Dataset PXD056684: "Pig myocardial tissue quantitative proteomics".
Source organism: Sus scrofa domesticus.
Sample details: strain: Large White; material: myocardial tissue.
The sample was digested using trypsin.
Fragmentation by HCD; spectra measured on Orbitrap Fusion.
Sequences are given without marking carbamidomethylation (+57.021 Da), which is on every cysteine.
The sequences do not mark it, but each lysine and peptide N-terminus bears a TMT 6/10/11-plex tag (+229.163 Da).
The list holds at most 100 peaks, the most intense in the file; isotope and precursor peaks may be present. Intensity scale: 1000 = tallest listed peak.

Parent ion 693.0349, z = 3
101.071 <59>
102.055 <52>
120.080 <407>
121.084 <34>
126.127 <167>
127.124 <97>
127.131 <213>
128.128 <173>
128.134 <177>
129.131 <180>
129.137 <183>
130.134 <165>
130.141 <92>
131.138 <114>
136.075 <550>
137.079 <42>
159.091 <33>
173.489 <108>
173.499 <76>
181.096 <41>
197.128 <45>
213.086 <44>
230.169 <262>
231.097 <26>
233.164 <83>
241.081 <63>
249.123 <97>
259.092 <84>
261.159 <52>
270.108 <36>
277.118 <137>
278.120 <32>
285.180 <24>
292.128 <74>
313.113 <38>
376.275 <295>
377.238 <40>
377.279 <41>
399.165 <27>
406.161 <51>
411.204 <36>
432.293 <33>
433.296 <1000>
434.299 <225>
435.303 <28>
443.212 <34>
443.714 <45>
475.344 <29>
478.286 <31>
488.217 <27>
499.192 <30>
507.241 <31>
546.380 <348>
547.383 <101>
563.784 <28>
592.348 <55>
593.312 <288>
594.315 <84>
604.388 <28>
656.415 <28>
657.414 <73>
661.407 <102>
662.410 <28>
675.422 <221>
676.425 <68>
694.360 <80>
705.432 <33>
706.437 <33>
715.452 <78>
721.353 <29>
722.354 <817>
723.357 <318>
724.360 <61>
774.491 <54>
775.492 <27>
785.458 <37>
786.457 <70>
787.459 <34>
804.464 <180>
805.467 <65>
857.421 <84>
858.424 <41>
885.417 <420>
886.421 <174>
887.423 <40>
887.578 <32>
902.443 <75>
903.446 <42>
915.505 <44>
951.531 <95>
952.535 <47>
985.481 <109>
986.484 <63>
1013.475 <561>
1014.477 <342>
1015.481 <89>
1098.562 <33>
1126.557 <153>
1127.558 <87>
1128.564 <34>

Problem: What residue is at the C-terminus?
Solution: The residue is lysine (K).

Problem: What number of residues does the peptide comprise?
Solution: 13 residues.

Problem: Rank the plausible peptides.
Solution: FTDEYQLFEELGK
Match probability: 0.99

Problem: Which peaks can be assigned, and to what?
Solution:
* 433.296 = y2
* 722.354 = b4
* 1013.475 = b6
* 136.075 = Y immonium
* 885.417 = b5
* 120.080 = F immonium
* 546.380 = y3
* 1014.477 = b6 isotope
* 723.357 = b4 isotope
* 376.275 = y1
* 593.312 = b3
* 230.169 = whole tag
* 434.299 = y2 isotope
* 675.422 = y4
* 127.131 = tag reporter
* 129.137 = tag reporter
* 129.131 = tag reporter
* 804.464 = y5
* 128.134 = tag reporter
* 886.421 = b5 isotope
* 128.128 = tag reporter
* 126.127 = tag reporter
* 130.134 = tag reporter
* 1126.557 = b7
* 277.118 = internal FE
* 131.138 = tag reporter
* 985.481 = a6
* 547.383 = y3 isotope
* 249.123 = internal FE-CO
* 127.124 = tag reporter
* 951.531 = y6
* 130.141 = tag reporter
* 1015.481 = b6 2nd isotope
* 1127.558 = b7 isotope
* 259.092 = internal EE
* 857.421 = a5
* 594.315 = b3 isotope
* 233.164 = internal LF-CO
* 694.360 = a4
* 292.128 = internal YQ
* 657.414 = y4-H2O
* 786.457 = y5-H2O
* 676.425 = y4 isotope
* 805.467 = y5 isotope
* 241.081 = internal EE-H2O
* 986.484 = a6 isotope
* 724.360 = b4 2nd isotope
* 101.071 = Q immonium
* 261.159 = internal LF
* 102.055 = E immonium
* 406.161 = internal FEE
* 952.535 = y6 isotope
* 137.079 = Y immonium isotope
* 858.424 = a5 isotope
* 377.279 = y1 isotope
* 887.423 = b5 2nd isotope
* 377.238 = b1
* 787.459 = y5-H2O isotope
* 1128.564 = b7 2nd isotope
* 121.084 = F immonium isotope
* 1098.562 = a7
* 278.120 = internal FE isotope
* 478.286 = b2
* 435.303 = y2 2nd isotope
* 231.097 = internal EE-CO

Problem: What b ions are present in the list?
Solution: b1, b2, b3, b4, b5, b6 and b7.